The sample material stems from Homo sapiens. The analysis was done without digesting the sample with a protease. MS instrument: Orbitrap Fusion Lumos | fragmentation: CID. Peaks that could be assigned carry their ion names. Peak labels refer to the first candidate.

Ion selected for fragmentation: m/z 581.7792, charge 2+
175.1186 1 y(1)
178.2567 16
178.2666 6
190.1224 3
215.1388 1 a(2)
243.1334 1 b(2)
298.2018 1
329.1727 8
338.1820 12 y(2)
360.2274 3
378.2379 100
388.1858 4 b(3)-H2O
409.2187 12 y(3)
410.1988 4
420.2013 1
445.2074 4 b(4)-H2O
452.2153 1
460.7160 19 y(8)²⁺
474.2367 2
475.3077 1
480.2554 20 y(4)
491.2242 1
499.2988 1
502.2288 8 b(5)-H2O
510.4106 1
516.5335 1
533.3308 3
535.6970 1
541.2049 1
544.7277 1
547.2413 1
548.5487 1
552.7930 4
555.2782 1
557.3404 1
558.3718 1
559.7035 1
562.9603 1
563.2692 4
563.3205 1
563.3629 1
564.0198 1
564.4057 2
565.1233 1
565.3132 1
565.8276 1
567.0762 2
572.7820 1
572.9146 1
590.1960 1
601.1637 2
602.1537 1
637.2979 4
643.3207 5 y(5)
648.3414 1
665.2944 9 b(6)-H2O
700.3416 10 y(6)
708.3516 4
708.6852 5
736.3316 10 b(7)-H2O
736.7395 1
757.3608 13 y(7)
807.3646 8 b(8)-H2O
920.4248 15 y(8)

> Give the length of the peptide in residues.
10 amino acid residues.

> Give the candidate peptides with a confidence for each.
EIYGGYAAYR (confidence 99%)

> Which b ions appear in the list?
b2.

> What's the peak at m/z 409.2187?
Assignment for m/z 409.2187: y(3), i.e. the last 3 residues (AYR), charge 1+.

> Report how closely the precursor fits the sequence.
-1.4 ppm, based on a calculated m/z of 581.7800.

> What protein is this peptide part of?
RNA binding protein fox-1 homolog 3 (RBFOX3, A6NFN3), residues 263 to 272.